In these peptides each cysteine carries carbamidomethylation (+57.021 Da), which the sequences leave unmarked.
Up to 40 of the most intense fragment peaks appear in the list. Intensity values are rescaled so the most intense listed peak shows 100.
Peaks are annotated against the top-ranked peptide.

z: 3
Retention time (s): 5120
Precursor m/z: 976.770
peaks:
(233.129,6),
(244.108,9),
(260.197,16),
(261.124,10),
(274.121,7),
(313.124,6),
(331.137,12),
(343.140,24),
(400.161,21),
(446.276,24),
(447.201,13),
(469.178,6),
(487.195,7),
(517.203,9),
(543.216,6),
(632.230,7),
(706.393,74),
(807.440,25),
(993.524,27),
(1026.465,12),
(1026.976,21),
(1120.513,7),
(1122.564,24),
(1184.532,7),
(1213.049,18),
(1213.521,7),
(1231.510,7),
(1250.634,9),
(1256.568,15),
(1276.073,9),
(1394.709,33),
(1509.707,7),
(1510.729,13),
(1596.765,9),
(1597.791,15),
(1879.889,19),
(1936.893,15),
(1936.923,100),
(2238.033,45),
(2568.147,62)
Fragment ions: 260.197 -> y2, 446.276 -> y3, 706.393 -> y5, 807.440 -> y6, 993.524 -> y7, 1122.564 -> y8, 1394.709 -> y11, 1596.765 -> y13, 1879.889 -> y15, 1936.923 -> y16, 2238.033 -> y18, 2568.147 -> y22, 1276.073 -> y22-NH3++, 343.140 -> b3-H2O, 400.161 -> b4-H2O, 487.195 -> b5-H2O, 233.129 -> internal PY-CO, 244.108 -> internal WG, 261.124 -> internal PY, 274.121 -> internal SW, 447.201 -> internal PYW, 543.216 -> internal PWSDG
Candidate: SSWGSGEWDGPWSDGSKEWTPYWLK (confidence 99%)
Mods: none
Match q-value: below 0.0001
Protein: Calpain catalytic domain-containing protein (SMACR_04079, A0A8S8ZMG9)
Measured neutral mass: 2927.288 Da

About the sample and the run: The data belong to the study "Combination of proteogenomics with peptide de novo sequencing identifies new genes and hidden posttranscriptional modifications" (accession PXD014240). Sample species: Sordaria macrospora. Sample details: strain: R19027 (wild type); genotype: wild type; genome: PRJNA391581; material: mycelium; time: 7 days; medium: BMM liquid medium; method: trypsin digestion, pH 8. Digest: trypsin.